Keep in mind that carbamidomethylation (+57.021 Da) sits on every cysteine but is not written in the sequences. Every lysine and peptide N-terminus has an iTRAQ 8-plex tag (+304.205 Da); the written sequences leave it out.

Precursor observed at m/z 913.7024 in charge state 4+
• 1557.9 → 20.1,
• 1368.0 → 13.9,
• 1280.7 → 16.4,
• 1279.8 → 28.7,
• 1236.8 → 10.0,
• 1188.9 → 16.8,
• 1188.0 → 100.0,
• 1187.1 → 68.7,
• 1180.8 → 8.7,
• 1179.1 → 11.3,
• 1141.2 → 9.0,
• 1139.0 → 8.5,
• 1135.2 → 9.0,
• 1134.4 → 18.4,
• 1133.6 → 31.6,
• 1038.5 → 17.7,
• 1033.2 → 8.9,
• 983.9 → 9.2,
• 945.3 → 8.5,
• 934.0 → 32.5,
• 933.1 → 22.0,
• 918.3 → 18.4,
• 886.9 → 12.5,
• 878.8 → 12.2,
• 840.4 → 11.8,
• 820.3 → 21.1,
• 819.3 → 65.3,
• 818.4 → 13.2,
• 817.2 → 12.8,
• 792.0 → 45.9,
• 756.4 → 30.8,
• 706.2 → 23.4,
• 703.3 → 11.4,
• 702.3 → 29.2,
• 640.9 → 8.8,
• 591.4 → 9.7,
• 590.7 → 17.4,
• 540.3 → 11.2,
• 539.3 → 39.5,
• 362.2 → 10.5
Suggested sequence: SGDAAIVDM(+15.99)VPGKPM(+31.99)CVESFSDYPPLGR
Confidence: very low
Measured neutral mass: 3650.780 Da
Annotation: {"y18^2": 1187.1, "b6": 819.3, "y18^3": 792.0, "y5": 539.3, "b13^2": 934.0, "y6": 702.3, "b10": 1279.8, "b5": 706.2, "b6 iso1": 820.3, "b7": 918.3, "b9^2": 590.7, "b10 iso1": 1280.7, "y21^2": 1368.0, "y7": 817.2, "y6 iso1": 703.3, "y5 iso1": 540.3, "y19^2": 1236.8, "b8 or y9-18": 1033.2, "y17^2": 1139.0, "y22^3": 945.3}

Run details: The sample analysed here came from Rattus rattus. Sample conditions: material: INS-1E insulinoma cells; strain: INS-1E. The peptides come from proteins digested with trypsin. Spectra were recorded on LTQ Orbitrap Velos using CID fragmentation. The fragment scans are low resolution (about ±0.5 m/z).